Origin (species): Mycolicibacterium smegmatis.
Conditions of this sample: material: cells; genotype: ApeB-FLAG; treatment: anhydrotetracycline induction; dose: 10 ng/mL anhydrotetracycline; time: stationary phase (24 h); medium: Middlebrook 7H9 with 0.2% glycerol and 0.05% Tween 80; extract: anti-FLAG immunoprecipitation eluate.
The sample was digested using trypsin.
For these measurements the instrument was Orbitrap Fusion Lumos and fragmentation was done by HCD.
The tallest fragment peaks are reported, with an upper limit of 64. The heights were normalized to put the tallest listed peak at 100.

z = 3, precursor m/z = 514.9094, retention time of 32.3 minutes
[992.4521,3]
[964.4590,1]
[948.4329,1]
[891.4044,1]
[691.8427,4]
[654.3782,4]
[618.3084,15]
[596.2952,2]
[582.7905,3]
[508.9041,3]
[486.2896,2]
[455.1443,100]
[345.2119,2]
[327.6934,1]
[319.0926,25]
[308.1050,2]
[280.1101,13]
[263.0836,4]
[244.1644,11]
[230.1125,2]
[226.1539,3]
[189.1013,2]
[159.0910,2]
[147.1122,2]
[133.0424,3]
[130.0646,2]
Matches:
* C[+57.0215]FADRYQAWTPK [0.99]
Formula: C70H99N19O19S; Mass error: -1.4 ppm; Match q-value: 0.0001; Source protein: Probable malate:quinone oxidoreductase (mqo, A0QVL2); Observed mass: 1541.706 Da
Ion assignments:
[992.4521,3] = n/a
[964.4590,1] = n/a
[948.4329,1] = n/a
[891.4044,1] = n/a
[691.8427,4] = y11++
[654.3782,4] = n/a
[618.3084,15] = y10++
[596.2952,2] = n/a
[582.7905,3] = y9++
[508.9041,3] = p-H2O+++
[486.2896,2] = n/a
[455.1443,100] = n/a
[345.2119,2] = y3
[327.6934,1] = n/a
[319.0926,25] = n/a
[308.1050,2] = b2
[280.1101,13] = a2
[263.0836,4] = n/a
[244.1644,11] = y2
[230.1125,2] = n/a
[226.1539,3] = y2-H2O
[189.1013,2] = n/a
[159.0910,2] = Imm-W
[147.1122,2] = y1
[133.0424,3] = a1
[130.0646,2] = n/a